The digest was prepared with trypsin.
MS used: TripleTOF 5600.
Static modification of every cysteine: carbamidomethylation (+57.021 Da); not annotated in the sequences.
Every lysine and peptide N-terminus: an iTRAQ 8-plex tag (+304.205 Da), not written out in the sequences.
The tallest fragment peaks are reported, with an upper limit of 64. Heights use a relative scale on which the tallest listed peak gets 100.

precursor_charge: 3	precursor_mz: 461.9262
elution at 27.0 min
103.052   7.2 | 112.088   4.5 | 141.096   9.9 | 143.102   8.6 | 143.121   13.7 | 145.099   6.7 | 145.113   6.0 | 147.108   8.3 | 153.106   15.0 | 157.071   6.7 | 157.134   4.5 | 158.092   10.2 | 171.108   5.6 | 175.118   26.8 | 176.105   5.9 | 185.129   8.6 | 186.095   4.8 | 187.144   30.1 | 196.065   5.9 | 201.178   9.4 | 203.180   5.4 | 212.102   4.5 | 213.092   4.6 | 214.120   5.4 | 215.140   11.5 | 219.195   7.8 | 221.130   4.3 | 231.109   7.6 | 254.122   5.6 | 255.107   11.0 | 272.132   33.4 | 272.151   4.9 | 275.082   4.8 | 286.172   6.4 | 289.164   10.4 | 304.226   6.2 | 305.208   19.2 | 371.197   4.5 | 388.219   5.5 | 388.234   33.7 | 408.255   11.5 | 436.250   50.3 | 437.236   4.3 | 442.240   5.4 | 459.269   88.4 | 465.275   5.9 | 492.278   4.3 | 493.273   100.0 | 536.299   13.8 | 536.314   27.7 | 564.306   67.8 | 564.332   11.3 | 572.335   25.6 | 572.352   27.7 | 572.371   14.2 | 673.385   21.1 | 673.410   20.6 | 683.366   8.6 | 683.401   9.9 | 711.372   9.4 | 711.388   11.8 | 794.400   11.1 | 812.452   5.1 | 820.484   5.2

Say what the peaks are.
y1 = 175.118 | y2 = 289.164 | y3 = 388.234 | y4 = 459.269 | y5 = 572.352 | y6 = 673.410 | y7 = 820.484 | b1 = 436.250 | b2 = 493.273 | b3 = 564.306 | b4 = 711.372 | y1-NH3 = 158.092 | y2-NH3 = 272.132 | y3-NH3 = 371.197 | y4-NH3 = 442.240 | a1 = 408.255 | a2 = 465.275 | a3 = 536.314 | LA-CO internal = 157.134 | LA internal = 185.129 | TL-CO internal = 187.144 | VN internal = 214.120 | TL internal = 215.140 | Imm-R-NH3 = 112.088

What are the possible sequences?
MGAFTLAVNR, 0.99

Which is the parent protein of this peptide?
glutamate dehydrogenase [NAD(P)(+)] (Ahy_B10g106157, A0A444X9X5), residues 388 to 397; it is shared, with other genes numbering 3.

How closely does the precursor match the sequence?
The calculated m/z equals 461.9288; accordingly, the error equals -5.7 ppm.

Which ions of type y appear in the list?
y1, y2, y3, y4, y5, y6 and y7.